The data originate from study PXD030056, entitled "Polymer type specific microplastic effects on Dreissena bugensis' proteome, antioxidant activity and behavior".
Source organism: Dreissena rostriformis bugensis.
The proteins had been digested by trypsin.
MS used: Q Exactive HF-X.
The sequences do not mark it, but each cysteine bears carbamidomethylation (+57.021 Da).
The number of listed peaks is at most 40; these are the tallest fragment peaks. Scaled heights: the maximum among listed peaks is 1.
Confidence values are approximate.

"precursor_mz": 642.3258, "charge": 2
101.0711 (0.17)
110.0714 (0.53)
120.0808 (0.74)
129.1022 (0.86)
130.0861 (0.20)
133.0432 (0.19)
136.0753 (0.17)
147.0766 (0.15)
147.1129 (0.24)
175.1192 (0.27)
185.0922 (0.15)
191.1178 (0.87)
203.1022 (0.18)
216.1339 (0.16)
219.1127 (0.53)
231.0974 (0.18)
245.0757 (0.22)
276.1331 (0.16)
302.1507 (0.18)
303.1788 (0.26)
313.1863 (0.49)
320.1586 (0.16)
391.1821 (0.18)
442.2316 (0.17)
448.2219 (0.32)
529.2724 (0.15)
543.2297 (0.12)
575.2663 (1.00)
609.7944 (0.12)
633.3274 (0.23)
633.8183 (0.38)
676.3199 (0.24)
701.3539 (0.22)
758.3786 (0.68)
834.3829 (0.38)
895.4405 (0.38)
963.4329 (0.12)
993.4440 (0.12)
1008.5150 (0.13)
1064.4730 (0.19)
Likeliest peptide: QFLHGATPEQR (confidence 99%)
Mods: none; Elemental formula: C56H86N18O17; Theoretical neutral mass: 1282.6418 Da; Mass error: -3.7 ppm; Precursor neutral mass: 1282.637 Da; Cleavage: one end was not made by the enzyme
Ions assigned:
101.0711 (0.17) [a1+]
110.0714 (0.53) [H immonium]
120.0808 (0.74) [F immonium]
129.1022 (0.86) [?]
130.0861 (0.20) [?]
133.0432 (0.19) [?]
136.0753 (0.17) [?]
147.0766 (0.15) [?]
147.1129 (0.24) [?]
175.1192 (0.27) [y1+]
185.0922 (0.15) [?]
191.1178 (0.87) [?]
203.1022 (0.18) [?]
216.1339 (0.16) [?]
219.1127 (0.53) [?]
231.0974 (0.18) [?]
245.0757 (0.22) [?]
276.1331 (0.16) [b2+]
302.1507 (0.18) [?]
303.1788 (0.26) [y2+]
313.1863 (0.49) [?]
320.1586 (0.16) [?]
391.1821 (0.18) [?]
442.2316 (0.17) [?]
448.2219 (0.32) [y8++]
529.2724 (0.15) [y4+]
543.2297 (0.12) [?]
575.2663 (1.00) [?]
609.7944 (0.12) [?]
633.3274 (0.23) [parent-H2O++]
633.8183 (0.38) [parent-NH3++]
676.3199 (0.24) [?]
701.3539 (0.22) [y6+]
758.3786 (0.68) [y7+]
834.3829 (0.38) [?]
895.4405 (0.38) [y8+]
963.4329 (0.12) [?]
993.4440 (0.12) [?]
1008.5150 (0.13) [y9+]
1064.4730 (0.19) [?]